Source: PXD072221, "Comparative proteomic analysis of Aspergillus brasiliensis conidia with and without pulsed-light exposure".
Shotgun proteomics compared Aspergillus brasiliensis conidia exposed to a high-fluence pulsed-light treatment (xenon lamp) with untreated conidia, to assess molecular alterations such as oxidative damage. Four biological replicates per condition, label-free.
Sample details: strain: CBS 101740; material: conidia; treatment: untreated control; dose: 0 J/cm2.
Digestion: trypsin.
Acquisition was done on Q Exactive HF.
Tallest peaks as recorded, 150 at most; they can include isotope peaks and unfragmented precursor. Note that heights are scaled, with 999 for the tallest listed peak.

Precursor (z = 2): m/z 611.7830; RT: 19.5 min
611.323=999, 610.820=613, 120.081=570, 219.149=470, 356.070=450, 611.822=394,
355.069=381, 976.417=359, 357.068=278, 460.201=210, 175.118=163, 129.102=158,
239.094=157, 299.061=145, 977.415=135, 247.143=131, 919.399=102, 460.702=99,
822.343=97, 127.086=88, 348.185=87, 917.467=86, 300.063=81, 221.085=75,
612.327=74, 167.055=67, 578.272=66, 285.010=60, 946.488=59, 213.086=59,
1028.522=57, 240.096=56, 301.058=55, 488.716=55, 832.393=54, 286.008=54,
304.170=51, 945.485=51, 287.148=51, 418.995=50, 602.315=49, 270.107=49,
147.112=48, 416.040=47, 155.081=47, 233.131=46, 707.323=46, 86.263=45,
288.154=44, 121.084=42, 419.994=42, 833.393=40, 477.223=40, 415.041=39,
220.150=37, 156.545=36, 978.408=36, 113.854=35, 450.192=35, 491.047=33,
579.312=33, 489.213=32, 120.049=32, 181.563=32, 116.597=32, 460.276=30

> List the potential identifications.
VFGPDETESNK - 0.99

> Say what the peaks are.
120.08 immonium F, 121.08 immonium F isotope, 127.09 internal GP-CO, 129.10 y1-H2O, 147.11 y1, 155.08 internal GP, 213.09 internal PD, 219.15 a2, 220.15 a2 isotope, 247.14 b2, 270.11 internal GPD, 304.17 b3, 348.19 y3, 460.20 y8++, 460.70 y8++ isotope, 477.22 y4, 488.72 y9++, 578.27 y5, 707.32 y6, 822.34 y7, 919.40 y8, 976.42 y9, 977.42 y9 isotope